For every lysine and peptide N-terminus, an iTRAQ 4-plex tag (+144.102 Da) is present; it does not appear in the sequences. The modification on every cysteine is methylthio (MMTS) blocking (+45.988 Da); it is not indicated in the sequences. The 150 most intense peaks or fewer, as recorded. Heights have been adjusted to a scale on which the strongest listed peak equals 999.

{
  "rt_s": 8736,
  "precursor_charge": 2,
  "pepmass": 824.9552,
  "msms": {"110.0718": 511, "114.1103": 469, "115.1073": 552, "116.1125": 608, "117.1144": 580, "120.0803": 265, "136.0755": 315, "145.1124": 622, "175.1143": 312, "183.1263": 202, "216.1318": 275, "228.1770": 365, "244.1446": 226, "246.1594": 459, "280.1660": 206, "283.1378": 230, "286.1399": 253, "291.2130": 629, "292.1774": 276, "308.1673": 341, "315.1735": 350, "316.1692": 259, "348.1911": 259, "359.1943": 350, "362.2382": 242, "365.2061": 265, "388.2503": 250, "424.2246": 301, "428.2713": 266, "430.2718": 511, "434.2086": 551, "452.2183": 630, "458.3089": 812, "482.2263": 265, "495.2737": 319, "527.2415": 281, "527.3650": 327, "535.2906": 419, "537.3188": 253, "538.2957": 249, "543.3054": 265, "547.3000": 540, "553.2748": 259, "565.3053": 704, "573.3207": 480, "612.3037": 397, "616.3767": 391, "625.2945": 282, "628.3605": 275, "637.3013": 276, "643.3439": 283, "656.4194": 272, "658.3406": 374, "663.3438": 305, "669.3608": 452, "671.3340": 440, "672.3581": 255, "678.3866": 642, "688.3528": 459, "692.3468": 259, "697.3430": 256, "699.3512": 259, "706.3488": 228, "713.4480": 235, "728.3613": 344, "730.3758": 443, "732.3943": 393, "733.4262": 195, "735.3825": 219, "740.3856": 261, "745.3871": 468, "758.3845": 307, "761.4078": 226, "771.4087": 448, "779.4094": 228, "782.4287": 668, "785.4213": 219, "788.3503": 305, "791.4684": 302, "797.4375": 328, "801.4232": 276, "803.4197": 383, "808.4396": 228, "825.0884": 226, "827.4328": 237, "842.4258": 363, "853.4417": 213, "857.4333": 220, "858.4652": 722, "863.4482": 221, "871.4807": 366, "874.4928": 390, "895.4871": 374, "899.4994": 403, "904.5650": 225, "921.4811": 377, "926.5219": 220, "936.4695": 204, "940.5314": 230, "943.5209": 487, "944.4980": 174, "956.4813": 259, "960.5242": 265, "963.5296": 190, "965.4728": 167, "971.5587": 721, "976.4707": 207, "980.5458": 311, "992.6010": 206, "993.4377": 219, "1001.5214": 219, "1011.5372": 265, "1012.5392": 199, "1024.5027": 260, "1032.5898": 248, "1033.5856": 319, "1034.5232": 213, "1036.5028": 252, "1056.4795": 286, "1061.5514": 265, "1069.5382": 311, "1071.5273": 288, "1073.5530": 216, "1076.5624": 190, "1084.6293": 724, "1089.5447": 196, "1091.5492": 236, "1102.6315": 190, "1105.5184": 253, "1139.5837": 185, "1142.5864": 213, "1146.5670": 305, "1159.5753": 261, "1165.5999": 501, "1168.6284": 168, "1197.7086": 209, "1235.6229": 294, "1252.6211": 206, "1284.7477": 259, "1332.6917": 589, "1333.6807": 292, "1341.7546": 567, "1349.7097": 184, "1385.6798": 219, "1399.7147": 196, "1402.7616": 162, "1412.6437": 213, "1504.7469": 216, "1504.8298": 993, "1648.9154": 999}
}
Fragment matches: [(114.1103, "reporter"), (115.1073, "reporter"), (116.1125, "reporter"), (117.1144, "reporter"), (136.0755, "imm. Y"), (175.1143, "y1"), (286.1399, "LGD internal"), (308.1673, "b1"), (424.2246, "a3"), (434.2086, "b3-H2O"), (452.2183, "b3"), (458.3089, "y4"), (547.3000, "b4-H2O"), (565.3053, "b4"), (573.3207, "y5"), (671.3340, "y6-NH3"), (678.3866, "b5"), (688.3528, "y6"), (728.3613, "y7-NH3"), (745.3871, "y7"), (791.4684, "b6"), (858.4652, "y8"), (904.5650, "b7"), (971.5587, "y9"), (1084.6293, "y10"), (1197.7086, "y11"), (1284.7477, "y12"), (1341.7546, "y13"), (1648.9154, "precursor")]
Call: YGSIIILGDDLGIR [very strong, 99%]
Precursor error: -21.8 ppm | Explained intensity: 29% | From protein: PH domain-containing protein (DN052_09985, A0A2W1KE60) | Taxon: Acidithiobacillus ferrooxidans | Measured neutral mass: 1647.896 Da

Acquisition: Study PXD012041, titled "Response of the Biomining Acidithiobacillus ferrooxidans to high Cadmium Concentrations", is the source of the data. Species of origin: Acidithiobacillus ferrooxidans ATCC 53993. Sample conditions: strain: ATCC 53993; material: cells; itraq mix: control (114), adapted to 100 mM CdSO4 (115), 60 min shock in 75 mM CdSO4 (116). Digestion was done with trypsin. Source instrument: TripleTOF 5600.